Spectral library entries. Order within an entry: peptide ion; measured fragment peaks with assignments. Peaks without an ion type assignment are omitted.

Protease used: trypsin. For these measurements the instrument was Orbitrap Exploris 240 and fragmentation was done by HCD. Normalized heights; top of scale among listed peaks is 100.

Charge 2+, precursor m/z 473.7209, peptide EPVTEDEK
102.055: 11 = a1
129.102: 67 = y1-H2O
130.086: 25 = y1-NH3
147.113: 42 = y1
209.093: 56 = b2-H2O
258.145: 29 = y2-H2O
276.155: 33 = y2
346.125: 16 = TED internal
391.185: 32 = y3
409.204: 8 = y7^2
502.214: 13 = y4-H2O
520.226: 28 = y4
621.272: 100 = y5
720.340: 36 = y6
Chance of being right: 0.99

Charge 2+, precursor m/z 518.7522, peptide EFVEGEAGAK
120.081: 50 = immonium F
129.102: 43 = y1-H2O
147.114: 27 = y1
201.123: 44 = y2-NH3
249.124: 95 = a2
275.170: 31 = y3
277.119: 25 = b2
346.209: 38 = y4
532.274: 71 = y6
643.306: 29 = y7-H2O
661.315: 100 = y7
760.385: 65 = y8
Chance of being right: 0.99

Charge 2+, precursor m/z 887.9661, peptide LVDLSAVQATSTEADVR
175.120: 48 = y1
185.165: 34 = a2
201.124: 26 = LS internal
213.160: 18 = b2
228.136: 13 = VQ internal
274.188: 89 = y2
328.186: 73 = b3
581.325: 15 = b6-H2O
599.339: 23 = b6
690.331: 15 = y6
777.382: 24 = y7
878.416: 57 = y8
949.456: 82 = y9
1060.493: 37 = y10-NH3
1077.521: 100 = y10
1176.593: 75 = y11
1247.621: 45 = y12
1334.666: 74 = y13
1562.769: 14 = y15
Chance of being right: 0.99

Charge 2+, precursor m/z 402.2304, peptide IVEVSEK
86.096: 100 = immonium L/I
102.055: 10 = immonium E
129.102: 10 = y1-H2O
130.087: 4 = y1-NH3
147.113: 10 = y1
185.165: 33 = a2
213.160: 7 = b2
258.146: 4 = y2-H2O
276.154: 4 = y2
363.187: 15 = y3
462.258: 7 = y4
573.286: 9 = y5-H2O
591.299: 22 = y5
690.369: 16 = y6
Chance of being right: 0.99

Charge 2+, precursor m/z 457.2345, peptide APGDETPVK
102.055: 53 = immonium E
129.102: 100 = y1-H2O
130.087: 50 = y1-NH3
141.102: 51 = a2
147.113: 90 = y1
169.097: 19 = b2
246.182: 23 = y2
343.232: 29 = y3
421.715: 90 = y8^2
745.373: 72 = y7
Chance of being right: 0.99